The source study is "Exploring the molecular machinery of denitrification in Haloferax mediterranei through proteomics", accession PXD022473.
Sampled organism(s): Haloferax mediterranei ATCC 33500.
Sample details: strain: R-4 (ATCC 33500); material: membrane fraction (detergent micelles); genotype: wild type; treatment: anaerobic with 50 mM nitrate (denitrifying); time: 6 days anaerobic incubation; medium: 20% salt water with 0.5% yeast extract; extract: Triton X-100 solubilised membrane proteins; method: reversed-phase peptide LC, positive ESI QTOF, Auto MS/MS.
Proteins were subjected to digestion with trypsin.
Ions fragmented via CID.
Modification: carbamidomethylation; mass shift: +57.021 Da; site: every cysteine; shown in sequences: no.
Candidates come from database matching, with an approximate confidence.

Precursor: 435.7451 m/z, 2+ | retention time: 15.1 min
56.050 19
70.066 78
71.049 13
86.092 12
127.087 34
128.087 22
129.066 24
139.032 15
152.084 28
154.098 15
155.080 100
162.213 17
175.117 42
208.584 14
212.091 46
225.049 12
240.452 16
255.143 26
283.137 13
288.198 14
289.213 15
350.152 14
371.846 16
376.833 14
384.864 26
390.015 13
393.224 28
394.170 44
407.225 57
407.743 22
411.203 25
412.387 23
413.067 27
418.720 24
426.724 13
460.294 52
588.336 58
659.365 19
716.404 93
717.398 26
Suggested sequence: GPGAQATIR
Certainty: 0.90
Molecular formula: C36H63N13O12 | Theoretical neutral mass: 869.4719 Da | Cleavages seen: 7 of 8 | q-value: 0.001 | Source protein: Small ribosomal subunit protein uS11 (rps11P, I3R8A7) | Protein positions: 91-99 | Neutral mass: 869.476 Da | Order not fixed by the main ion series: A6-T7
Ions assigned: 155.080 -> b2 | 716.404 -> y7 | 70.066 -> imm(P) | 588.336 -> y5 | 407.225 -> y8++ | 460.294 -> y4 | 394.170 -> b5-NH3 | 175.117 -> y1 | 127.087 -> a2 | 255.143 -> a4 | 411.203 -> b5 | 129.066 -> internal-GA | 659.365 -> y6 | 288.198 -> y2 | 283.137 -> b4